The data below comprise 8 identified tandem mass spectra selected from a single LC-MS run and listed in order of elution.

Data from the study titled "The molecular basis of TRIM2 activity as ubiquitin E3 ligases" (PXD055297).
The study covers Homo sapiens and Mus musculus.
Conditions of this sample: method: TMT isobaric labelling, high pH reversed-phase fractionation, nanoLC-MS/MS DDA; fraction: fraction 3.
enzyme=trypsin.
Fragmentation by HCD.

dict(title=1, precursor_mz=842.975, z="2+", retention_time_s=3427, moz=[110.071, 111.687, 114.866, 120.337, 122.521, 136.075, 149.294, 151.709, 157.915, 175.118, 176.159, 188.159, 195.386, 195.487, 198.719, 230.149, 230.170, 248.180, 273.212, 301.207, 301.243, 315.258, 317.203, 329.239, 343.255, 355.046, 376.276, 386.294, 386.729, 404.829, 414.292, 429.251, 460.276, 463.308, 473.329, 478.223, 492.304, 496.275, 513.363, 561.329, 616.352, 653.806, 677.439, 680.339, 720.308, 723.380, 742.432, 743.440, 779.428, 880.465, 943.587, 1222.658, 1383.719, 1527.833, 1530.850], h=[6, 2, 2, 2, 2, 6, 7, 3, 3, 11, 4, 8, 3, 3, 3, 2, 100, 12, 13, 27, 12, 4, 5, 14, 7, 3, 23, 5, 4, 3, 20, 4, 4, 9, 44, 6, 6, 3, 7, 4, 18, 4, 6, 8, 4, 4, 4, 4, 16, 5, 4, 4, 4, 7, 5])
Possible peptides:
* (tmt)-AISDYTQTLSK(tmt) (prob. 90%)
Calculated monoisotopic mass: 1683.9449 Da
Matched intensity: 59%
Peak assignments: 136.075 -> imm. Y, 230.170 -> tag ion, 273.212 -> a1, 301.207 -> b1, 376.276 -> y1, 386.294 -> a2, 414.292 -> b2, 463.308 -> y2, 473.329 -> a3, 616.352 -> b4, 677.439 -> y4, 779.428 -> b5, 880.465 -> b6, 1222.658 -> b9

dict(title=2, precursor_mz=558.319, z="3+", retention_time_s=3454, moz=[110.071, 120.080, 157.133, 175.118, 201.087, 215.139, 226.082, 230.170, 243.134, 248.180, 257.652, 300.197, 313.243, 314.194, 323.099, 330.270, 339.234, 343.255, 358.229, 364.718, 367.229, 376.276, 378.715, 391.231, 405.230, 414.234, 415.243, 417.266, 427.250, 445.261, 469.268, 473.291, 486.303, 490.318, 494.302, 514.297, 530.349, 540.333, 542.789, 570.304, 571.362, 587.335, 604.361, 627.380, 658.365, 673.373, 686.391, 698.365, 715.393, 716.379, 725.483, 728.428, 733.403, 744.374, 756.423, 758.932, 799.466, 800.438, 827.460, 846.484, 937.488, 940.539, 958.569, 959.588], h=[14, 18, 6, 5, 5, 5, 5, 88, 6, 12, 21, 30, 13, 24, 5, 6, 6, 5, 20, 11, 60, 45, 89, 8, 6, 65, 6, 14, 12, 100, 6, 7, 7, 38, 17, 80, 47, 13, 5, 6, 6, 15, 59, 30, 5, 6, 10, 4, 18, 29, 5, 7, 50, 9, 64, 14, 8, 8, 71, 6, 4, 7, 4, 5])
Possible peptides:
* (tmt)-HFLEAIENNK(tmt) (prob. 99%)
Calculated monoisotopic mass: 1671.9350 Da
Matched intensity: 69%
Peak assignments: 110.071 -> imm. H, 120.080 -> imm. F, 201.087 -> int. EA, 215.139 -> int. LE-CO, 230.170 -> tag ion, 243.134 -> int. LE, 257.652 -> b2²⁺, 314.194 -> b3²⁺, 339.234 -> a1, 367.229 -> b1, 376.276 -> y1, 378.715 -> b4²⁺, 405.230 -> b5-H2O²⁺, 414.234 -> b5²⁺, 473.291 -> y2-NH3, 486.303 -> a2, 490.318 -> y2, 514.297 -> b2, 587.335 -> y3-NH3, 604.361 -> y3, 627.380 -> b3, 715.393 -> y4-H2O, 716.379 -> y4-NH3, 728.428 -> a4, 733.403 -> y4, 756.423 -> b4, 799.466 -> a5, 827.460 -> b5, 846.484 -> y5, 940.539 -> b6

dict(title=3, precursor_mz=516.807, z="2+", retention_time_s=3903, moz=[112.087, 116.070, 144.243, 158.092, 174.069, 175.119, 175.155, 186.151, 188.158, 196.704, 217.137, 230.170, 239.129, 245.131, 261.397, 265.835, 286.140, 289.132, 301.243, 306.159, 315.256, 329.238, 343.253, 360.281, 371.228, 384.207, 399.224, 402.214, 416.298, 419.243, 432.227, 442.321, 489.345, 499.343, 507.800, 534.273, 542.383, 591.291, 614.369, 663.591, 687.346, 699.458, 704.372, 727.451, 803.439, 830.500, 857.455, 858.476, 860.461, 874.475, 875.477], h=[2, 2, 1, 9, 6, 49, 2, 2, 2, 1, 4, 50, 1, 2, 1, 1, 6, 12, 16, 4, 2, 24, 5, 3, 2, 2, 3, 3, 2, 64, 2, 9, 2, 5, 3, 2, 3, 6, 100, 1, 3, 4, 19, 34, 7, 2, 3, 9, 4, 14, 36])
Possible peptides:
* (tmt)-VLGDLMR (prob. 99%)
Calculated monoisotopic mass: 1031.6000 Da
Matched intensity: 79%
Peak assignments: 112.087 -> imm. R-NH3, 158.092 -> y1-NH3, 175.119 -> y1, 217.137 -> int. LM-CO, 230.170 -> tag ion, 245.131 -> int. LM, 286.140 -> int. LGD, 289.132 -> y2-NH3, 301.243 -> a1, 306.159 -> y2, 329.238 -> b1, 399.224 -> int. LGDL, 402.214 -> y3-NH3, 419.243 -> y3, 442.321 -> b2, 499.343 -> b3, 507.800 -> prec-H2O²⁺, 534.273 -> y4, 591.291 -> y5, 614.369 -> b4, 687.346 -> y6-NH3, 699.458 -> a5, 704.372 -> y6, 727.451 -> b5

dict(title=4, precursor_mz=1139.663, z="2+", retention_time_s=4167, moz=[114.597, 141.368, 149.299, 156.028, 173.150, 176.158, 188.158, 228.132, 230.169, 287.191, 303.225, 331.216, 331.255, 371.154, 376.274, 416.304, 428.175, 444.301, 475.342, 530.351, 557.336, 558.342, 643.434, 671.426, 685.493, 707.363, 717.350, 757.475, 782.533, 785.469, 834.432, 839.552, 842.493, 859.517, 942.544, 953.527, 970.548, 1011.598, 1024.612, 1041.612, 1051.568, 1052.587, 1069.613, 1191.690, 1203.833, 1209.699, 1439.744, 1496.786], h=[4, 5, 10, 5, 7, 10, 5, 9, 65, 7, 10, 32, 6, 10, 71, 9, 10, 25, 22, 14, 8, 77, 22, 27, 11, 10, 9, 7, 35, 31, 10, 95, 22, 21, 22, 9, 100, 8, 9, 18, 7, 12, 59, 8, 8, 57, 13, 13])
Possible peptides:
* (tmt)-TLNINGQVPTGDGPPLVK(tmt) (prob. 99%)
Calculated monoisotopic mass: 2277.3098 Da
Matched intensity: 80%
Peak assignments: 228.132 -> int. LN, 230.169 -> tag ion, 303.225 -> a1, 331.216 -> b1, 371.154 -> int. PTGD, 376.274 -> y1, 416.304 -> a2, 428.175 -> int. PTGDG, 444.301 -> b2, 475.342 -> y2, 530.351 -> a3, 558.342 -> b3, 643.434 -> a4, 671.426 -> b4, 757.475 -> a5, 782.533 -> y5, 785.469 -> b5, 839.552 -> y6, 842.493 -> b6, 953.527 -> b7-NH3, 970.548 -> b7, 1011.598 -> y8, 1052.587 -> b8-NH3, 1069.613 -> b8, 1191.690 -> y10-H2O, 1209.699 -> y10, 1496.786 -> b13

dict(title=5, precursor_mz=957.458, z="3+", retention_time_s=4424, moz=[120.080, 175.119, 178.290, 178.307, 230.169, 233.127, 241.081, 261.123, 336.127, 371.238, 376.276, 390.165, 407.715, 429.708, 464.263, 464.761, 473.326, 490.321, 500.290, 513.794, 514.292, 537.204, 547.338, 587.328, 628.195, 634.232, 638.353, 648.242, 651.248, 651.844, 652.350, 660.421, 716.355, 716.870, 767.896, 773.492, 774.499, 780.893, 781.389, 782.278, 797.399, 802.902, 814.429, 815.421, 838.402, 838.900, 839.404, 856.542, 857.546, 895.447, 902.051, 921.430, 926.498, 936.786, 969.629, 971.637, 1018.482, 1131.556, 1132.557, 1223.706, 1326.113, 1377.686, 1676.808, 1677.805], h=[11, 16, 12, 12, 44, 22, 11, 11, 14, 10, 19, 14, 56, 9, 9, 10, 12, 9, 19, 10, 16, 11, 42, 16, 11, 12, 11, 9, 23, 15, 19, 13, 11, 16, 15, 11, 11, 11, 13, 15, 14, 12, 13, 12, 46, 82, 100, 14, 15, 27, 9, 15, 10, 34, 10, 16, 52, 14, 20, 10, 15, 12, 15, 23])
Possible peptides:
* (tmt)-SERPDLVFEEEDLPYEEEIM(ox)R (prob. 90%)
Calculated monoisotopic mass: 2869.3531 Da
Matched intensity: 46%
Peak assignments: 120.080 -> imm. F, 175.119 -> y1, 230.169 -> tag ion, 371.238 -> y3-CH4SO, 407.715 -> b5²⁺, 464.263 -> b6²⁺, 464.761 -> b6²⁺ M+1, 513.794 -> b7²⁺, 587.328 -> b8²⁺, 651.844 -> b9²⁺, 652.350 -> b9²⁺ M+1, 780.893 -> b11²⁺, 781.389 -> b11²⁺ M+1, 797.399 -> b5-NH3, 814.429 -> b5, 838.402 -> b12²⁺, 838.900 -> b12²⁺ M+1, 839.404 -> b12²⁺ M+2, 921.430 -> y7-CH4SO, 1018.482 -> y8-CH4SO

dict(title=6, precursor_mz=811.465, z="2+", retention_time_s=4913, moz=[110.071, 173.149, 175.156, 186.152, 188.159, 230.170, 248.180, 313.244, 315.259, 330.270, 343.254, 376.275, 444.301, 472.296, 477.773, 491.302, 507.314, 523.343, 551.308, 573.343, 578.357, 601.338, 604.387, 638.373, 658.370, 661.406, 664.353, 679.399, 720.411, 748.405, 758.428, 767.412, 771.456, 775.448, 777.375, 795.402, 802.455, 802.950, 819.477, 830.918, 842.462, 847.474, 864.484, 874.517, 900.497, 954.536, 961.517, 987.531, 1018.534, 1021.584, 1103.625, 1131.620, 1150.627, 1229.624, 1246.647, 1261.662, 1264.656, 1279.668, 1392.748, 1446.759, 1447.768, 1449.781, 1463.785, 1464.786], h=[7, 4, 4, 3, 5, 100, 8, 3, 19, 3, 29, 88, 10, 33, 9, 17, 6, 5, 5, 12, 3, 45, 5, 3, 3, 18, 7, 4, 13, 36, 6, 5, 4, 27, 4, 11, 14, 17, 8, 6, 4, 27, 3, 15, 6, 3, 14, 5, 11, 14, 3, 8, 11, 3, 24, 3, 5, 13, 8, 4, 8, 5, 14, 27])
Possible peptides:
* (tmt)-LEEFVNGLDK(tmt) (prob. 99%)
Calculated monoisotopic mass: 1620.9129 Da
Matched intensity: 76%
Peak assignments: 230.170 -> tag ion, 315.259 -> a1, 343.254 -> b1, 376.275 -> y1, 444.301 -> a2, 472.296 -> b2, 491.302 -> y2, 573.343 -> a3, 601.338 -> b3, 604.387 -> y3, 661.406 -> y4, 720.411 -> a4, 748.405 -> b4, 758.428 -> y5-NH3, 775.448 -> y5, 802.455 -> prec-H2O²⁺, 802.950 -> prec-NH3²⁺, 819.477 -> a5, 847.474 -> b5, 874.517 -> y6, 961.517 -> b6, 1018.534 -> b7, 1021.584 -> y7, 1103.625 -> a8, 1131.620 -> b8, 1150.627 -> y8, 1229.624 -> b9-NH3, 1246.647 -> b9, 1261.662 -> y9-H2O, 1279.668 -> y9

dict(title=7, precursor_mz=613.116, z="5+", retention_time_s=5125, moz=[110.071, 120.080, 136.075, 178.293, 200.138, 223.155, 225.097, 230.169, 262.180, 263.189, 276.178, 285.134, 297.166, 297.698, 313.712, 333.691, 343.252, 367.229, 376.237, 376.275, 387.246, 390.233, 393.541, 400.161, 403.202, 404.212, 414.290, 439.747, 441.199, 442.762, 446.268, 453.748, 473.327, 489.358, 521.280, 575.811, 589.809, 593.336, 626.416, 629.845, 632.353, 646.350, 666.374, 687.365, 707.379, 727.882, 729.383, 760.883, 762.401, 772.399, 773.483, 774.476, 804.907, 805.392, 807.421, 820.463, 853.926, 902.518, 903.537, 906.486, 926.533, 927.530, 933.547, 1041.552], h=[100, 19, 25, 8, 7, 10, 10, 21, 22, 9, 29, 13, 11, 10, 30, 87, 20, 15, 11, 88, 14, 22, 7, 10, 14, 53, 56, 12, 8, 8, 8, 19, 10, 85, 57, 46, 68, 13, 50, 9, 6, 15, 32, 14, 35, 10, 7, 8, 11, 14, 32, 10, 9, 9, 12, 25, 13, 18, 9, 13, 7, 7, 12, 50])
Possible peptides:
* (tmt)-IAHDIFDHIYSM(ox)DENLEFHIK(tmt) (prob. 99%)
Calculated monoisotopic mass: 3060.5421 Da
Matched intensity: 68%
Peak assignments: 110.071 -> imm. H, 120.080 -> imm. F, 136.075 -> imm. Y, 230.169 -> tag ion, 276.178 -> b3²⁺, 285.134 -> int. FH, 313.712 -> y3²⁺, 333.691 -> b4²⁺, 343.252 -> b1, 376.275 -> y1, 387.246 -> y4²⁺, 390.233 -> b5²⁺, 393.541 -> b8³⁺, 400.161 -> int. FDH, 414.290 -> b2, 442.762 -> y5-H2O²⁺, 489.358 -> y2, 521.280 -> b7²⁺, 589.809 -> b8²⁺, 626.416 -> y3, 629.845 -> y8²⁺, 646.350 -> b9²⁺, 666.374 -> b4, 687.365 -> y9²⁺, 727.882 -> b10²⁺, 760.883 -> y10²⁺, 773.483 -> y4, 902.518 -> y5, 926.533 -> b6, 927.530 -> b6 M+1, 1041.552 -> b7
Likely co-fragmented peptide: (tmt)-HPEVDVLINFASLR (3+, m/z 613.68): 446.268 -> y4, 593.336 -> y5, 707.379 -> y6, 807.421 -> b5, 820.463 -> y7, 906.486 -> b6, 933.547 -> y8

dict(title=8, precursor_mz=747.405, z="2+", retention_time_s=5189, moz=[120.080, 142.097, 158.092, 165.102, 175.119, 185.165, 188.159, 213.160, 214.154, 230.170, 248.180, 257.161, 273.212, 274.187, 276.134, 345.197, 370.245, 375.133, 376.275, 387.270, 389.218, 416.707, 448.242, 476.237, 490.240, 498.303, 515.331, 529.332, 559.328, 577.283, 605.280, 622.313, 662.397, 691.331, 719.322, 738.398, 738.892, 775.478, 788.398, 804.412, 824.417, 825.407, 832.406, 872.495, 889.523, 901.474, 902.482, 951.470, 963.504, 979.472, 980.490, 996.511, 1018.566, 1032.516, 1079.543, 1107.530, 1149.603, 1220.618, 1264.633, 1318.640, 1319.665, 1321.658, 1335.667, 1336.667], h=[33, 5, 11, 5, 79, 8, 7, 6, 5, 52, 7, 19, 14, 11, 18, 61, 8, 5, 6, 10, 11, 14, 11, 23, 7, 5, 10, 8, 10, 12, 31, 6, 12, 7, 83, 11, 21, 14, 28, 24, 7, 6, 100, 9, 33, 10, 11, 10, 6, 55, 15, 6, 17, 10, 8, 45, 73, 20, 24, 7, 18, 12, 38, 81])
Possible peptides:
* (tmt)-DMENLFQLVR (prob. 99%)
Calculated monoisotopic mass: 1492.7911 Da
Matched intensity: 71%
Peak assignments: 120.080 -> imm. F, 158.092 -> y1-NH3, 175.119 -> y1, 185.165 -> int. LV-CO, 213.160 -> int. LV, 230.170 -> tag ion, 257.161 -> y2-NH3, 274.187 -> y2, 276.134 -> int. FQ, 345.197 -> b1, 370.245 -> y3-NH3, 375.133 -> int. MEN, 387.270 -> y3, 389.218 -> int. LFQ, 448.242 -> a2, 476.237 -> b2, 498.303 -> y4-NH3, 515.331 -> y4, 577.283 -> a3, 605.280 -> b3, 662.397 -> y5, 691.331 -> a4, 719.322 -> b4, 738.398 -> prec-H2O²⁺, 738.892 -> prec-NH3²⁺, 775.478 -> y6, 804.412 -> a5, 832.406 -> b5, 872.495 -> y7-NH3, 889.523 -> y7, 979.472 -> b6, 1018.566 -> y8, 1079.543 -> a7, 1107.530 -> b7, 1149.603 -> y9, 1220.618 -> b8